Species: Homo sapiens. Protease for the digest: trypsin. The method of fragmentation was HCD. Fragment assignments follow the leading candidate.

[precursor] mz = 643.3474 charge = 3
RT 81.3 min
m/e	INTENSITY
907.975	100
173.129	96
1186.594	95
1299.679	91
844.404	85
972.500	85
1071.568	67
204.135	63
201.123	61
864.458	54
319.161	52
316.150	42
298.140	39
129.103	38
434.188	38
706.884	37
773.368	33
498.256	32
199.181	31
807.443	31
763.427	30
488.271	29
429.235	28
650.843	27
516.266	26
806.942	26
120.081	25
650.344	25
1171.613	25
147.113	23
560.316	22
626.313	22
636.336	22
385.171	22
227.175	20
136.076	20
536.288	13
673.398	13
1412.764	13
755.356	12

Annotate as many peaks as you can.
ion	m/z
y1	147.113
y2	204.135
y3	319.161
y4	434.188
y7	773.368
y8	844.404
y9	972.500
y10	1071.568
y10(2+)	536.288
y11	1186.594
y12	1299.679
y12(2+)	650.344
y13	1412.764
y13(2+)	706.884
y14(2+)	763.427
y15(2+)	806.942
y16(2+)	864.458
y17(2+)	907.975
b2	201.123
b3	316.150
b5	516.266
y1-H2O	129.103
y6-H2O	626.313
y7-H2O	755.356
b3-H2O	298.140
b4-H2O	385.171
b5-H2O	498.256
a2	173.129
a5	488.271
internal LI-CO	199.181
internal LI	227.175
internal N[Deamidated]SLI	429.235
y12(2+) isotope	650.843
y15(2+) isotope	807.443

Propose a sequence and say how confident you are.
ISN[Deamidated]SLILDVKAEPIDDGK (prob. 99%)

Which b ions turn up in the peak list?
b2, b3 and b5.

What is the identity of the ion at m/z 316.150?
The peak at m/z 316.150 is assigned to b3, which represents the first 3 residues (ISN), charge 1+.